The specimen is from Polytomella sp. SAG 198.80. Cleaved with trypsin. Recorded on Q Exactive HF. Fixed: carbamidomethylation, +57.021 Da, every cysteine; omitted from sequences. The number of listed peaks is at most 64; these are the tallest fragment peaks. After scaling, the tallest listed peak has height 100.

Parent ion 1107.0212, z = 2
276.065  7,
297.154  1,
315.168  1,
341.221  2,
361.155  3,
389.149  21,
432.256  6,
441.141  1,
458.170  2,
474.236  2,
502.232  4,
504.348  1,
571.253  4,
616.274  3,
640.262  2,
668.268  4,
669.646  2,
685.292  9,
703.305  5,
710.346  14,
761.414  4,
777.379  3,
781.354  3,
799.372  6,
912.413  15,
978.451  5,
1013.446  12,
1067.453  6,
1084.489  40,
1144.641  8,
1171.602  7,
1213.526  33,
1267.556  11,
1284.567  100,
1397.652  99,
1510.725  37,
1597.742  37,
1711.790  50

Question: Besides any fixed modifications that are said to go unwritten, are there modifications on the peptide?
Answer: Negative.

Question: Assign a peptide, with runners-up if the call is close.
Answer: {"CDLLNSIIAEATSDYDREK": "near certain, 99%"}

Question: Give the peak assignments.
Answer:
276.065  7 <b2>,
297.154  1 <int(LNS-H2O)>,
315.168  1 <int(LNS)>,
341.221  2 <n/a>,
361.155  3 <a3>,
389.149  21 <b3>,
432.256  6 <y3>,
441.141  1 <n/a>,
458.170  2 <n/a>,
474.236  2 <a4>,
502.232  4 <b4>,
504.348  1 <n/a>,
571.253  4 <n/a>,
616.274  3 <b5>,
640.262  2 <n/a>,
668.268  4 <n/a>,
669.646  2 <n/a>,
685.292  9 <b6-H2O>,
703.305  5 <b6>,
710.346  14 <y5>,
761.414  4 <n/a>,
777.379  3 <n/a>,
781.354  3 <n/a>,
799.372  6 <n/a>,
912.413  15 <y7>,
978.451  5 <n/a>,
1013.446  12 <y8>,
1067.453  6 <y9-NH3>,
1084.489  40 <y9>,
1144.641  8 <n/a>,
1171.602  7 <n/a>,
1213.526  33 <y10>,
1267.556  11 <n/a>,
1284.567  100 <y11>,
1397.652  99 <y12>,
1510.725  37 <y13>,
1597.742  37 <n/a>,
1711.790  50 <n/a>